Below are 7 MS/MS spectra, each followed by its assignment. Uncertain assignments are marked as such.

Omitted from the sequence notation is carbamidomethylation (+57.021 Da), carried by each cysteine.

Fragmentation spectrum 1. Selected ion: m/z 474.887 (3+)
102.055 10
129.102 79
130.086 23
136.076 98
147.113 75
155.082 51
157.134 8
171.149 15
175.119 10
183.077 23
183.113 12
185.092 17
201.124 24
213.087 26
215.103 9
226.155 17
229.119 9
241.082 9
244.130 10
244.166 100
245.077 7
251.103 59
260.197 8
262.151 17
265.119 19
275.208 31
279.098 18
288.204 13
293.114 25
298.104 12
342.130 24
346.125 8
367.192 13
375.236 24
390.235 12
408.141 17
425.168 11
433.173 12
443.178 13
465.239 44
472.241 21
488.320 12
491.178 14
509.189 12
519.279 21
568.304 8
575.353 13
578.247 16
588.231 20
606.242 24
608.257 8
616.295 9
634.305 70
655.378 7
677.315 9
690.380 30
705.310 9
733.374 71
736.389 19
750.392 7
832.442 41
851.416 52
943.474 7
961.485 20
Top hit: [Glu->pyro-Glu]-EAYDEVVDEDKK at M+1 (0.99)
Theoretical neutral mass: 1420.6358 Da
Intensity explained: 45%
Precursor neutral mass: 1421.639 Da (M+1 peak)
Marked peaks: 102.055 [imm(E)]; 129.102 [y1-H2O]; 130.086 [y1-NH3]; 136.076 [imm(Y)]; 147.113 [y1]; 155.082 [a2]; 183.077 [b2]; 275.208 [y2]; 367.192 [y6++]; 390.235 [y3]; 408.141 [int(YDE)]; 472.241 [y8-H2O++]; 519.279 [y4]; 616.295 [y5-H2O]; 634.305 [y5]; 733.374 [y6]; 832.442 [y7]; 943.474 [y8-H2O]; 961.485 [y8]

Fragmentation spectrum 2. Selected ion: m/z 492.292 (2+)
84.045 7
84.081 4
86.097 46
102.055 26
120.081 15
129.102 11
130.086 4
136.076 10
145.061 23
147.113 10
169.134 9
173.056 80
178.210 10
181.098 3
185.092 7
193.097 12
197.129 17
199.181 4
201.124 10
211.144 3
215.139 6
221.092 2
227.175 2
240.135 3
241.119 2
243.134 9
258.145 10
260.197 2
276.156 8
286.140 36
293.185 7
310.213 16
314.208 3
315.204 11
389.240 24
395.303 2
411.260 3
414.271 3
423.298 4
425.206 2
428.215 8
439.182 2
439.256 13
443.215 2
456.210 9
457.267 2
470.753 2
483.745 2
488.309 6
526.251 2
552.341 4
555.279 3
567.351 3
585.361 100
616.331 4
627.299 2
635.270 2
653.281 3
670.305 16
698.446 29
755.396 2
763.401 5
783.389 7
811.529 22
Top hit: [Acetyl]-ELLPVLEK at M+1 (0.90)
Theoretical neutral mass: 981.5746 Da
Intensity explained: 49%
Precursor neutral mass: 982.569 Da (M+1 peak)
Marked peaks: 84.045 [imm(E-H2O)]; 84.081 [imm(K-NH3)]; 86.097 [imm(L/I)]; 102.055 [imm(E)]; 129.102 [y1-H2O]; 130.086 [y1-NH3]; 147.113 [y1]; 258.145 [y2-H2O]; 276.156 [y2]; 293.185 [y5++]; 310.213 [int(LPV)]; 389.240 [y3]; 423.298 [int(LLPV)]; 439.256 [int(PVLE)]; 488.309 [y4]; 567.351 [y5-H2O]; 585.361 [y5]; 698.446 [y6]; 811.529 [y7]

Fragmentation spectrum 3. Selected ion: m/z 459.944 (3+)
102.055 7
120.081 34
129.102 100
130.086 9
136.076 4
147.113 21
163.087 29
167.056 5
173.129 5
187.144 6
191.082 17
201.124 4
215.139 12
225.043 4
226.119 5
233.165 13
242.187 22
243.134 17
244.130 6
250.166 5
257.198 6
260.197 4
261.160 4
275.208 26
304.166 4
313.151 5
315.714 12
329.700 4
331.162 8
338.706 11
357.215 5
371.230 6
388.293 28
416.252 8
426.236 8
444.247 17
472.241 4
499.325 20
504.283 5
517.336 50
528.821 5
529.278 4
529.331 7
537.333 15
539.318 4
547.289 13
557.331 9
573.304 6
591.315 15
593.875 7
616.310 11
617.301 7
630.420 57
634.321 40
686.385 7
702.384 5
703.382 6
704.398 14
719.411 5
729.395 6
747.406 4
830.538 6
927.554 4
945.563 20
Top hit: [Acetyl]-FIKDSILELKK at M+2 (0.90)
Theoretical neutral mass: 1374.8123 Da
Intensity explained: 65%
Precursor neutral mass: 1376.810 Da (M+2 peak)
Marked peaks: 102.055 [imm(E)]; 120.081 [imm(F)]; 129.102 [y1-H2O]; 130.086 [y1-NH3]; 147.113 [y1]; 173.129 [int(SI-CO)]; 201.124 [int(SI)]; 215.139 [int(LE-CO)]; 242.187 [int(IK)]; 243.134 [int(LE)]; 244.130 [int(KD)]; 250.166 [y4-H2O++]; 257.198 [y2-H2O]; 275.208 [y2]; 313.151 [int(KDS-H2O)]; 315.714 [y5++]; 331.162 [int(KDS)]; 357.215 [int(IKD)]; 371.230 [int(ELK)]; 388.293 [y3]; 444.247 [int(IKDS)]; 499.325 [y4-H2O]; 517.336 [y4]; 528.821 [y9-NH3++]; 529.331 [y9-NH3++ iso1]; 537.333 [y9++]; 593.875 [y10++]; 630.420 [y5]; 830.538 [y7]; 927.554 [y8-H2O]; 945.563 [y8]

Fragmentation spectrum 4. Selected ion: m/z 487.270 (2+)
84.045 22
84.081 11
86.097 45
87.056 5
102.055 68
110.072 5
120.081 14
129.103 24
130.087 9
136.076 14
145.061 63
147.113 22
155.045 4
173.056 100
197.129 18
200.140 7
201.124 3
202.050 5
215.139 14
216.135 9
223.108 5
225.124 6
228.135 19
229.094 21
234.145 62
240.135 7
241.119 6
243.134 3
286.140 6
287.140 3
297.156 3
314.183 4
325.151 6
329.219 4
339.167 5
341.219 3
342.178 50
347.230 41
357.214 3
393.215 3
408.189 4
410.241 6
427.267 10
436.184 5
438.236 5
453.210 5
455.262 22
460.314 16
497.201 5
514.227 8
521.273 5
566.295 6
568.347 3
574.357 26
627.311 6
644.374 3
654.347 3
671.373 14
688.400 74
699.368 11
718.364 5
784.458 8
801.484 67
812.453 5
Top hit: [Acetyl]-ELNNIISK at M+1 (0.90)
Theoretical neutral mass: 971.5288 Da
Intensity explained: 58%
Precursor neutral mass: 972.525 Da (M+1 peak)
Marked peaks: 84.045 [imm(E-H2O)]; 84.081 [imm(K-NH3)]; 86.097 [imm(L/I)]; 87.056 [imm(N)]; 102.055 [imm(E)]; 129.103 [y1-H2O]; 130.087 [y1-NH3]; 147.113 [y1]; 216.135 [y2-H2O]; 234.145 [y2]; 329.219 [y3-H2O]; 341.219 [int(NII)]; 342.178 [int(LNN)]; 347.230 [y3]; 455.262 [int(LNNI)]; 460.314 [y4]; 574.357 [y5]; 671.373 [y6-NH3]; 688.400 [y6]; 784.458 [y7-NH3]; 801.484 [y7]

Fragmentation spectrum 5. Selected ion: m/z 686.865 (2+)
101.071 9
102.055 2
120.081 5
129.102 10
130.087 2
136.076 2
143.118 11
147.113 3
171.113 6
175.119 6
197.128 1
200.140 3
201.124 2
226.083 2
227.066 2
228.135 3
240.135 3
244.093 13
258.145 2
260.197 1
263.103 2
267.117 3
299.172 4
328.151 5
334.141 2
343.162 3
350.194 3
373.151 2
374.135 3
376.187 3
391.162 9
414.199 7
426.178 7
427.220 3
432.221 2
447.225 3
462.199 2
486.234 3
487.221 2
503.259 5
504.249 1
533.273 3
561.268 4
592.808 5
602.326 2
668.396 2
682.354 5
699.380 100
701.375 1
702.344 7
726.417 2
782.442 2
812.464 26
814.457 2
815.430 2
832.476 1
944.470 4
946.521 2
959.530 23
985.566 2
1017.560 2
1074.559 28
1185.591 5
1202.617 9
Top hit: not identified
Precursor neutral mass: 1371.715 Da

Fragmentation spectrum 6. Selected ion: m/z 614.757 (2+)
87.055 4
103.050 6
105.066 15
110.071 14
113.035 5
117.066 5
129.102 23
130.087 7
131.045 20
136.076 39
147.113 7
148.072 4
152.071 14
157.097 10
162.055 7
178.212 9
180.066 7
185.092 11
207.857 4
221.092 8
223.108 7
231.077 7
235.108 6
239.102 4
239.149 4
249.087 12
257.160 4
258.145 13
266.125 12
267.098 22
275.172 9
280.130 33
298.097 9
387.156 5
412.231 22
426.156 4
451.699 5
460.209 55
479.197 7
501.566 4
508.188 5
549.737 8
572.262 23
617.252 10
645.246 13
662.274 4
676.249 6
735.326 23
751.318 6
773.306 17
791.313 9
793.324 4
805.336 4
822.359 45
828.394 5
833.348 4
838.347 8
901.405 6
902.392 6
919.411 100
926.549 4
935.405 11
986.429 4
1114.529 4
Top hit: KT[Phospho]KT[Phospho]GFW[Oxidation]GK (0.85)
Theoretical neutral mass: 1227.5090 Da
Intensity explained: 31%
Precursor neutral mass: 1227.499 Da
Marked peaks: 129.102 [y1-H2O]; 130.087 [y1-NH3]; 147.113 [y1]; 387.156 [y6-H2O++]; 451.699 [y7-NH3++]; 460.209 [y7++]; 676.249 [b5]; 773.306 [y6-H2O]; 791.313 [y6]; 901.405 [y7-H2O]; 902.392 [y7-NH3]; 919.411 [y7]

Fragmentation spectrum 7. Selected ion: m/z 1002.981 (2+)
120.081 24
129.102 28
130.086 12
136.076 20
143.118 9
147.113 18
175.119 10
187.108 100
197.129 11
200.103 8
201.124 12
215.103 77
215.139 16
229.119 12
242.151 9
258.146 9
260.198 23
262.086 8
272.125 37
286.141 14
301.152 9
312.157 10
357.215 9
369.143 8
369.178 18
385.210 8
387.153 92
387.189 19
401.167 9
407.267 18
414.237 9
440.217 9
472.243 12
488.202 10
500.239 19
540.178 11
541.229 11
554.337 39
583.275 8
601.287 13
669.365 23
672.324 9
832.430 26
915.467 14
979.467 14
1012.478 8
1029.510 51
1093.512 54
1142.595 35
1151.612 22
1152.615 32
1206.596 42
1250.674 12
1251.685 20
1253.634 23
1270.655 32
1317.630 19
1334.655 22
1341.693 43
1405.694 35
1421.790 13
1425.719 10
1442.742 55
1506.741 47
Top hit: unassigned
Precursor neutral mass: 2003.947 Da

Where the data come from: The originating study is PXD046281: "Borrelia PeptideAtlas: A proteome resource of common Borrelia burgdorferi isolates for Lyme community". The origin of the sample is Borreliella burgdorferi.